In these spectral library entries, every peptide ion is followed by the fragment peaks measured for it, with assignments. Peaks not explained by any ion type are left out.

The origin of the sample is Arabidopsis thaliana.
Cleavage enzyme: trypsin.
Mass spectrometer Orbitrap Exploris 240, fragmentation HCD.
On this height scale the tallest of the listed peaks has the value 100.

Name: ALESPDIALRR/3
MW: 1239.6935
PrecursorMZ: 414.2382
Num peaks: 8
157.134 100 a2
175.120 49 y1
185.129 23 b2
314.718 38 y5 2+
420.758 30 y7 2+
464.273 38 y8 2+
519.787 27 y9-H2O 2+
528.794 72 y9 2+
Match probability: 99%

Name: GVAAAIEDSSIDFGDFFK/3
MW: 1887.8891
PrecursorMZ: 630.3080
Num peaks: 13
120.081 57 F immonium
129.103 100 a2
130.087 9 y1-NH3
143.082 5 internal AA
147.114 25 y1
157.098 27 b2
214.119 6 internal AAA
228.135 14 b3
294.183 6 y2
370.210 6 b5
441.248 6 y3
760.368 11 y6
875.397 26 y7
Match probability: 99%